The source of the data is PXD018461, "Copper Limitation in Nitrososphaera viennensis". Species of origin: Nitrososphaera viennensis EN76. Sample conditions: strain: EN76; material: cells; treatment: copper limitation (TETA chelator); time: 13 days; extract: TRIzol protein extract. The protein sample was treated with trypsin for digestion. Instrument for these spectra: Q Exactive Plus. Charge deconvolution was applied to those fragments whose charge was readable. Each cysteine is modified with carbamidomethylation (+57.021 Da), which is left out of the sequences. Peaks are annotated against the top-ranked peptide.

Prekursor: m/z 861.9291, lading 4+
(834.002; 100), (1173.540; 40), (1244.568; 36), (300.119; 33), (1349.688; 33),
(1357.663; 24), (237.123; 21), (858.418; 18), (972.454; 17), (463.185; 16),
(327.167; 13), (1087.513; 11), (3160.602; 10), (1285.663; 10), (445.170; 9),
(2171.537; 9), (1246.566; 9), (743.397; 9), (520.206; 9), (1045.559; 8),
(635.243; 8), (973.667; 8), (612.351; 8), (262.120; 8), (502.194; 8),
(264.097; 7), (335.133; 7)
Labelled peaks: 612.351 y6, 743.397 y7 +M, 858.418 y8 +D, 972.454 y9 +N, 1173.540 y11 +SN, 1244.568 y12 +A, 1357.663 y13 +L, 300.119 b3-H2O, 463.185 b4-H2O, 520.206 b5-H2O, 635.243 b6-NH3, 1285.663 b24-NH3^2, 327.167 int(PQT)
Rank 1: ESTYGNPQTIEEALAKEIILASNNDMASHAVK, 0.60
Neutral mass: 3443.687 Da